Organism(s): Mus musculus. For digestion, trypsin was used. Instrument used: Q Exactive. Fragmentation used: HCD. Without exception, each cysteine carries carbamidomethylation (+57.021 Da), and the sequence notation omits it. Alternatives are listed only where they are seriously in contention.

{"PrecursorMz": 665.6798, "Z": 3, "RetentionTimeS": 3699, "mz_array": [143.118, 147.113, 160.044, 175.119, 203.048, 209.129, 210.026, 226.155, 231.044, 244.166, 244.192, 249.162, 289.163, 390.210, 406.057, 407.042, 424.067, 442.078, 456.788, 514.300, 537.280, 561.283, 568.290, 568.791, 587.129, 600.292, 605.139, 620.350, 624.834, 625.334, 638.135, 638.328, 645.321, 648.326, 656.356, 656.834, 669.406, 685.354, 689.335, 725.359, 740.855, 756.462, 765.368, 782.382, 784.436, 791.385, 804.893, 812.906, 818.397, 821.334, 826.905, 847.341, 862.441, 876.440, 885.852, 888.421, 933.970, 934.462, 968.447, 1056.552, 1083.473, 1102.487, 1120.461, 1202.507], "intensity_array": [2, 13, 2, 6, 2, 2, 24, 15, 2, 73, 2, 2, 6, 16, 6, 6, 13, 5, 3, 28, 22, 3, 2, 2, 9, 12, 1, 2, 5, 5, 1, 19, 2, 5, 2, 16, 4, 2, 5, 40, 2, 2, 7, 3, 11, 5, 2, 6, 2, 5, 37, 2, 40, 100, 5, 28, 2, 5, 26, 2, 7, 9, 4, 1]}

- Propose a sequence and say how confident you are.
  GVNEREAPDDRLQTAVPK (confidence 98%)

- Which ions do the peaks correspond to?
  876.440 [b16(2+)]; 244.166 [y2]; 725.359 [internal-PDDRLQ]; 826.905 [b15(2+)]; 514.300 [y9(2+)]; 968.447 [b9]; 226.155 [y2-H2O]; 147.113 [y1]; 1083.473 [b10]; 791.385 [b14(2+)]; 456.788 [y8(2+)]; 782.382 [b14-H2O(2+)]; 818.397 [b15-NH3(2+)]; 756.462 [y7]